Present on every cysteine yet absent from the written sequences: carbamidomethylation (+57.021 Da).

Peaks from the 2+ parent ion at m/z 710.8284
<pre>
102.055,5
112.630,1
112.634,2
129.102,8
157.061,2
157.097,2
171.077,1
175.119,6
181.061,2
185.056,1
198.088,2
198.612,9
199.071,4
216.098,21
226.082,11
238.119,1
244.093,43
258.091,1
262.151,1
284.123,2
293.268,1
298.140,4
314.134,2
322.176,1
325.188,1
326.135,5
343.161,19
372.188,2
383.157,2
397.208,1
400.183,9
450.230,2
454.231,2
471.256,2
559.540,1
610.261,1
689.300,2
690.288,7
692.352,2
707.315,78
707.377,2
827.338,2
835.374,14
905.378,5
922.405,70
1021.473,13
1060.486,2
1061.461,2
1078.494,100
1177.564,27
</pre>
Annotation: 175.119 y1 +R, 262.151 y2 +S, 450.230 y4 +ST, 610.261 y5 +C, 707.315 y6 +P, 835.374 y7 +Q, 922.405 y8 +S, 1021.473 y9 +V, 1078.494 y10 +G, 1177.564 y11 +V, 244.093 b2 +NE, 343.161 b3 +V, 400.183 b4 +G, 689.300 y6-H2O, 690.288 y6-NH3, 905.378 y8-NH3, 1060.486 y10-H2O, 1061.461 y10-NH3, 226.082 b2-H2O, 326.135 b3-NH3, 383.157 b4-NH3, 216.098 a2, 372.188 a4, 129.102 int. VG-CO, 157.097 int. VG, 258.091 int. PC, 102.055 imm E
First choice: NEVGVSQPCSTSR (99%)
PTMs: only the fixed ones
Formula: C55H93N19O23S
Matched intensity: 91%
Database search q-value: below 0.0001
Precursor neutral mass: 1419.642 Da
Residues whose order the peaks leave open: N1-E2, S10-T11

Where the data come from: Sample source (organism): Schistosoma mansoni. Sample conditions: material: esophageal fragment; time: adult, 45 days after mouse infection. Digestion of the proteins employed trypsin.